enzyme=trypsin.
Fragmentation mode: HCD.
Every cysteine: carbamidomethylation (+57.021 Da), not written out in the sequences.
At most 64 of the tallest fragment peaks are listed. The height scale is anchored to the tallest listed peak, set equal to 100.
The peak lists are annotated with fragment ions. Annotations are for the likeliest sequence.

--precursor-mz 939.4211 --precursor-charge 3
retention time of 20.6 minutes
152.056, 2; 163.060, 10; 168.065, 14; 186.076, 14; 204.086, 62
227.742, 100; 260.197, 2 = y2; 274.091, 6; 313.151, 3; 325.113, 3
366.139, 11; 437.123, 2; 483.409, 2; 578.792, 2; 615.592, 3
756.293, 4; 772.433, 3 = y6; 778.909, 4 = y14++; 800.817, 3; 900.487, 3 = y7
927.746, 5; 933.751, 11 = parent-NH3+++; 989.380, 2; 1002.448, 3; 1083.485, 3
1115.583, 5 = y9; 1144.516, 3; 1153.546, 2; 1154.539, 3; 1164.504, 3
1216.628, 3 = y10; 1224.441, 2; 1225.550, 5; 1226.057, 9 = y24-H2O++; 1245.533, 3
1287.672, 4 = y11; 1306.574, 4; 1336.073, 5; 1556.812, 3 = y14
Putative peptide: M(+15.99)AEESSSSSSSSSPTAATSQQQQQQLK
P(correct): 0.90
Elemental formula: C109H182N34O51S; Calculated mass: 2815.2414 Da; Error: +0.0 ppm; Bond coverage: 7 of 26; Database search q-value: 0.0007; Neutral mass: 2815.241 Da; Order not fixed by the main ion series: M1-S13, P14-A16, S19-Q20, L26-K27